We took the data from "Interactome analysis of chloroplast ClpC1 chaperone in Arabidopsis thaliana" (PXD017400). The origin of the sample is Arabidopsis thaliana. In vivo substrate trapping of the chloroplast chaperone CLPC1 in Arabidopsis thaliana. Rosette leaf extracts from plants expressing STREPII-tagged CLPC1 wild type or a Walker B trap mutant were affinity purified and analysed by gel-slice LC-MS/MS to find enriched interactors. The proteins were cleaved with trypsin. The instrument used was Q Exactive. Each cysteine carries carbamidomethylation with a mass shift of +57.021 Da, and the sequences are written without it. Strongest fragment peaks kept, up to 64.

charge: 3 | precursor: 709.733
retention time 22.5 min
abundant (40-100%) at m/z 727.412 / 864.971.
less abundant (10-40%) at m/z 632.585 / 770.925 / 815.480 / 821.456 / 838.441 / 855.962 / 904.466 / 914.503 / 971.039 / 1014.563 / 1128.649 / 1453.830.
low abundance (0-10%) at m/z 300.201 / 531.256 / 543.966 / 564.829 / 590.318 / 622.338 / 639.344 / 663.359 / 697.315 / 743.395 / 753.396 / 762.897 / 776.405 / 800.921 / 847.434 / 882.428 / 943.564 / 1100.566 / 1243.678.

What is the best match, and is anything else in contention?
VSLVSTSPIDGQKPGTSGLRK
Assignment confidence: secure

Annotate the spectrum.
y8 815.480, y9 943.564, y11 1128.649, y11 2+ 564.829, y12 1243.678, y12 2+ 622.338, y14 1453.830, y14 2+ 727.412, y15 2+ 770.925, y16 2+ 821.456, y17 2+ 864.971, y18 2+ 914.503, y19 2+ 971.039, y20 2+ 1014.563, y17-H2O 2+ 855.962, b18-H2O 2+ 847.434, b19-NH3 2+ 904.466, PIDGQK internal 639.344

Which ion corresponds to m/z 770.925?
At m/z 770.925 the ion is y15 2+, which denotes the last 15 residues (SPIDGQKPGTSGLRK), charge 2+.

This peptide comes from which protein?
Probable phosphoglucomutase, cytoplasmic 2 (At1g70730, Q9SGC1), residues 6 to 26 (other genes whose proteins hold it: 3).